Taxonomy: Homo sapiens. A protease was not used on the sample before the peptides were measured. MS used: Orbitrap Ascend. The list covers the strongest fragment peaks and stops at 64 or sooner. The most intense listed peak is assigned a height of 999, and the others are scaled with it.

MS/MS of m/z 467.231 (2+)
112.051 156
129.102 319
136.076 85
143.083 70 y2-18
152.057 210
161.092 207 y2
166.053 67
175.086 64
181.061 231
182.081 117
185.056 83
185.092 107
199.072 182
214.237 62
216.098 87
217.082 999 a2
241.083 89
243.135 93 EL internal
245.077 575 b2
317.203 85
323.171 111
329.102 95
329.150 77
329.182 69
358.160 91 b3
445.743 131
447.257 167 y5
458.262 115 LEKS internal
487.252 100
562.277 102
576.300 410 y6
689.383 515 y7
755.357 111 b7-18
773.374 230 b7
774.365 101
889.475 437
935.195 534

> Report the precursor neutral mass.
A neutral mass of 932.447 Da follows from (m/z − 1.00728) × 2.

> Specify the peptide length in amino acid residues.
Its length is 9 residues.

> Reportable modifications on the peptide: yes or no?
No, there is none to report.

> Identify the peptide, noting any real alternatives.
DELEKSAAA
How sure: 0.98
Close rivals: none close

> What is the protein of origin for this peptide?
Cysteine-rich secretory protein LCCL domain-containing 2 (CRISPLD2, Q9H0B8), residues 84 to 92.

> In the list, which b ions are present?
b2, b3 and b7.

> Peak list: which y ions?
y2, y5, y6 and y7.

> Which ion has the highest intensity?
At m/z 217.082: a2, corresponding to the first 2 residues (DE), charge 1+, minus CO.